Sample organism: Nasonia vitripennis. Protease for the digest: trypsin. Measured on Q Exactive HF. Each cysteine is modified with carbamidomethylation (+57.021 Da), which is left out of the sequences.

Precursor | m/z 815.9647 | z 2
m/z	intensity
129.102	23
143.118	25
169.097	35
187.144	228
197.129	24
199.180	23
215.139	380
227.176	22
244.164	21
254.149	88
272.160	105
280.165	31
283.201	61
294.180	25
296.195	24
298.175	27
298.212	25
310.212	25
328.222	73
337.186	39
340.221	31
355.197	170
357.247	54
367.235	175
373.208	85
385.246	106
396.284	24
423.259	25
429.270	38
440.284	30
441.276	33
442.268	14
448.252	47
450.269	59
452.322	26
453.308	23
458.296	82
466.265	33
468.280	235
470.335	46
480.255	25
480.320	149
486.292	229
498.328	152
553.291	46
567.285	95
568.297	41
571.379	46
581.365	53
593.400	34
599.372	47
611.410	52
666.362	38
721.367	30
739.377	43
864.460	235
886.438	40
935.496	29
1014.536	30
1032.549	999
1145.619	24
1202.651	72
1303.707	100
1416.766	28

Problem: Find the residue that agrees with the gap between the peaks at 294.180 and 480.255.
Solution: It works out to 186.075, which fits tryptophan (W) (residue mass 186.079).

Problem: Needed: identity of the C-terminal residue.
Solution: Lysine (K)

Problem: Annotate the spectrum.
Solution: 1032.55 y9, 215.14 b2, 864.46 y7, 468.28 b5-H2O, 486.29 b5, 187.14 a2, 385.25 int LITG, 272.16 int ITG, 1303.71 y12, 567.29 y4, 254.15 int ITG-H2O, 458.30 a5, 328.22 b3, 1202.65 y11, 581.37 b6-H2O, 599.37 b6, 571.38 a6, 429.27 b4, 666.36 y5, 169.10 int PA, 466.27 int PAPTV, 280.17 int PTV-H2O, 1014.54 y9-H2O, 935.50 y8, 298.18 int PTV, 480.26 y3, 310.21 b3-H2O, 294.18 y2, 197.13 b2-H2O, 1145.62 y10, 129.10 y1-H2O, 199.18 int LI-CO, 227.18 int LI

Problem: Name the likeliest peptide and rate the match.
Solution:
#1 TLITGIPAPTVSWFK (0.99)

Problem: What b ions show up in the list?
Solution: b2, b3, b4, b5 and b6.

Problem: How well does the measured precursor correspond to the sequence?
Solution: The m/z should be 815.9638 in theory, so the error is +1.1 ppm.

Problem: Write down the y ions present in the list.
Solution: y2, y3, y4, y5, y7, y8, y9, y10, y11 and y12.